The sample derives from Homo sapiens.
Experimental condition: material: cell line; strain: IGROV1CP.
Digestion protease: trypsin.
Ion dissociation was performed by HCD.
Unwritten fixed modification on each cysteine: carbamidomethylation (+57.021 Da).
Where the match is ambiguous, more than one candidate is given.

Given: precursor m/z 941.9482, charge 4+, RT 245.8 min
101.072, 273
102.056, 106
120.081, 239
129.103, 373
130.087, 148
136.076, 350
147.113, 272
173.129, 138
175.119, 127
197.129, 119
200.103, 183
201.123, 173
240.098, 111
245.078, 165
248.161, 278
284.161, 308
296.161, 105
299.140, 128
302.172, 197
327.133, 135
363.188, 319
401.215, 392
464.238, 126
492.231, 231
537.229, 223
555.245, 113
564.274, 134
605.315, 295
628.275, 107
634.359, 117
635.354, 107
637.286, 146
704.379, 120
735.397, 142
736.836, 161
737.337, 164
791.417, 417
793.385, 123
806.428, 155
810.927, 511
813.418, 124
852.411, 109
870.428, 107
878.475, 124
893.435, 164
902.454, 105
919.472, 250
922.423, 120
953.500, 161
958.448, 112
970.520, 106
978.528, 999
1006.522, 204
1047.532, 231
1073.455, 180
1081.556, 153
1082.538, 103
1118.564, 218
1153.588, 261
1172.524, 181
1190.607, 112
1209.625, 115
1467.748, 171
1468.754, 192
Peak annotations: [(101.072, "imm Q"), (102.056, "imm E"), (129.103, "y1-H2O+"), (130.087, "y1-NH3+"), (136.076, "imm Y"), (147.113, "y1+"), (248.161, "y2+"), (363.188, "y3+"), (492.231, "y4+"), (537.229, "b10++"), (605.315, "y5+"), (628.275, "b12-H2O++"), (637.286, "b12++"), (704.379, "y6+"), (736.836, "b14++"), (737.337, "b14++ 13C"), (791.417, "y7+"), (793.385, "b15++"), (902.454, "y8-NH3+"), (919.472, "y8+"), (1047.532, "y9+"), (1073.455, "b10+"), (1118.564, "y10+"), (1172.524, "b11+")]
Possible identities:
* PSHASYSLDDVTAQLEQASLSMDEAAQQSVLEDTK | highly likely
Molecular formula: C157H250N42O63S; Error: +7.1 ppm; Matched intensity: 42%; Protein: Ras-associated and pleckstrin homology domains-containing protein 1 (RAPH1, Q70E73); Location: 146-180; Organism: Homo sapiens; Neutral mass: 3763.764 Da; Stretches of unproven order: P1-D10, A13-Q14, E16-A25